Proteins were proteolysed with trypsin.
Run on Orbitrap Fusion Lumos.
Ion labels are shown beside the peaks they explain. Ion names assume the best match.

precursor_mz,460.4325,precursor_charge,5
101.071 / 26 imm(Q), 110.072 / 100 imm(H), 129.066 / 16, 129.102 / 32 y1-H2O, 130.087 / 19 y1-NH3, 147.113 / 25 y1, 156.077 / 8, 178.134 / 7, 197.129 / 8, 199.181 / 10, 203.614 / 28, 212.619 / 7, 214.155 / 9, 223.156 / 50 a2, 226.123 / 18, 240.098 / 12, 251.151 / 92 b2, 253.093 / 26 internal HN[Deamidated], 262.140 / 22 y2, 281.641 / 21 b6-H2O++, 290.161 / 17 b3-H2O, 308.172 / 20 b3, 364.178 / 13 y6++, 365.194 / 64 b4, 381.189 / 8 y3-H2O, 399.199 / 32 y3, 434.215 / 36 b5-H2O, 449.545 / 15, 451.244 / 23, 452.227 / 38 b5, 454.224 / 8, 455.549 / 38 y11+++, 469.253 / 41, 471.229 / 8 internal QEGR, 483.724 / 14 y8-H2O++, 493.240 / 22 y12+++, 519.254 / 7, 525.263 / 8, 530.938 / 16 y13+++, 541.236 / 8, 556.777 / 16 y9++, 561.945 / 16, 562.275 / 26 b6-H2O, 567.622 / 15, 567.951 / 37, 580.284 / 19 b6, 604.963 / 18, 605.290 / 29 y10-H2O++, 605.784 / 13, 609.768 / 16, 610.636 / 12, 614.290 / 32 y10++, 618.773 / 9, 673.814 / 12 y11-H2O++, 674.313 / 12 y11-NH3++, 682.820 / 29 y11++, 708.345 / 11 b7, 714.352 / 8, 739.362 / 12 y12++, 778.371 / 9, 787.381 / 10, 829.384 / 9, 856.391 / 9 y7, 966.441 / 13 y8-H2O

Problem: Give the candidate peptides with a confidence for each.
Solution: HLGGSQQLLHN[Deamidated]KQEGRDHDK
Match probability: 95%

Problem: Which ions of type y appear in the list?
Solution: y1, y2, y3, y6, y7, y9, y10, y11, y12 and y13.

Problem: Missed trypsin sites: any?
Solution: Yes: after K12 and R16 (2 in all).

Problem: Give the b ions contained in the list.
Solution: b2, b3, b4, b5, b6 and b7.

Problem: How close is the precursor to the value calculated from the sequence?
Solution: Calculated m/z 460.4325 implies an error of 0.0 ppm.